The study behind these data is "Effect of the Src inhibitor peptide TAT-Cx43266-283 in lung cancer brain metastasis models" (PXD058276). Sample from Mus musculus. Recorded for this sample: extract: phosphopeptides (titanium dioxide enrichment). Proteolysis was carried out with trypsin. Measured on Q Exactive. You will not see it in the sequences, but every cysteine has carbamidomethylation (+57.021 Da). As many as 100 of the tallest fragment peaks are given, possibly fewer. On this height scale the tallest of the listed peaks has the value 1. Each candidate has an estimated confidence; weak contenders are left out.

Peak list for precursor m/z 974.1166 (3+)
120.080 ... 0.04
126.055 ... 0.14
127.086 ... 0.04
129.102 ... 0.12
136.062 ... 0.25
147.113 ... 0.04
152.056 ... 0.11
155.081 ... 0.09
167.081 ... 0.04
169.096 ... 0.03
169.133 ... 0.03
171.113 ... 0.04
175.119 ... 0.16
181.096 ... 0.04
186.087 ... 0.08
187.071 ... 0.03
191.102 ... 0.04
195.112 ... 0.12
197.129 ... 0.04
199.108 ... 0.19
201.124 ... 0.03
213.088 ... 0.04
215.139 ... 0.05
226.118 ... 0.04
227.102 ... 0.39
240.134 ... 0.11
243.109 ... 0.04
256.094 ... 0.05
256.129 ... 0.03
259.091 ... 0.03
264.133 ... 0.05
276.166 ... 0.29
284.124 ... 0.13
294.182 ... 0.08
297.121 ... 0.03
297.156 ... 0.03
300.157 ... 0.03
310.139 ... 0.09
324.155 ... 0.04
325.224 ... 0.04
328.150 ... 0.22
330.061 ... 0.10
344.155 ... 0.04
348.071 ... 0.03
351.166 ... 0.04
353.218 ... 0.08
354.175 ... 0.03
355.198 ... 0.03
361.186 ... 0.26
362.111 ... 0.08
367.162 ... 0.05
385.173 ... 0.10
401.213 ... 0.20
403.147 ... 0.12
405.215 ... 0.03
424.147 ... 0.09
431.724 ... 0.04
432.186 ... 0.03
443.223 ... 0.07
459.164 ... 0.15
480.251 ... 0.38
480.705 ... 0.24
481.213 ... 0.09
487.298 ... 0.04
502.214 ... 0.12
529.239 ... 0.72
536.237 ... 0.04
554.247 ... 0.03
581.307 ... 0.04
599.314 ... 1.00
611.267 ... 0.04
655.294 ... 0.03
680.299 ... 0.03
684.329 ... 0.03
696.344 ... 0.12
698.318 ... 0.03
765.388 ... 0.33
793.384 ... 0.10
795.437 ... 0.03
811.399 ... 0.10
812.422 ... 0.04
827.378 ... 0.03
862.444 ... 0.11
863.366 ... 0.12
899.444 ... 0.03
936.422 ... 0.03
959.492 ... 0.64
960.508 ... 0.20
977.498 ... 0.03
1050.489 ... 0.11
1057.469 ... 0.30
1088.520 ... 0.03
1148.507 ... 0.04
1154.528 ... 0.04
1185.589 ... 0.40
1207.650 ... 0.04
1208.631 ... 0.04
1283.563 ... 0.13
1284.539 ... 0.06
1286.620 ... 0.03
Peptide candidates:
  GQGSEPAAITGGQVGPETPEPPPS(+79.97)PPETR	0.99
Theoretical neutral mass: 2919.3288 Da
Cleavages seen: 13 of 28
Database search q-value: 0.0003
Protein: EH domain-binding protein 1-like protein 1 (Ehbp1l1, Q99MS7)
Location: 261-289
Residues whose order the peaks leave open: G1-Q2, S4-A8, T10-Q13, V14-T18, P19-E20, P23-S24
Peak identities: y(5) at 599.314 | y(9)²⁺ at 529.239 | y(9)-H3PO4 at 959.492 | y(11)-H3PO4 at 1185.589 | internal EP at 227.102 | y(9)-H3PO4²⁺ at 480.251 | y(7)-H3PO4 at 765.388 | y(9) at 1057.469 | y(2) at 276.166 | y(8)²⁺ at 480.705 | internal PET at 328.150 | internal TP at 199.108 | y(1) at 175.119 | internal PPPS(+79.97) at 459.164 | y(11) at 1283.563 | internal GPE at 284.124 | y(7) at 863.366 | internal PP at 195.112 | y(8)-H3PO4 at 862.444 | internal PAA at 240.134 | b(9) at 811.399 | internal SEPA at 385.173 | b(9)-H2O at 793.384 | internal GP at 155.081 | internal PET-H2O at 310.139 | internal PPS(+79.97) at 362.111 | internal PAAI at 353.218 | b(2) at 186.087 | internal IT at 215.139 | internal TP-H2O at 181.096 | internal TP-CO at 171.113 | internal PEP at 324.155 | y(8)-H3PO4²⁺ at 431.724 | internal IT-H2O at 197.129 | b(3) at 243.109 | internal TGGQ at 344.155 | internal GP-CO at 127.086 | y(5)-H2O at 581.307 | b(13) at 1154.528 | internal PA at 169.096 | b(8)-H2O at 680.299 | y(5)²⁺ at 300.157 | b(8) at 698.318 | y(12)-H3PO4 at 1286.620 | internal PETPE at 554.247 | y(7)²⁺ at 432.186 | y(3) at 405.215 | y(10)-H3PO4 at 1088.520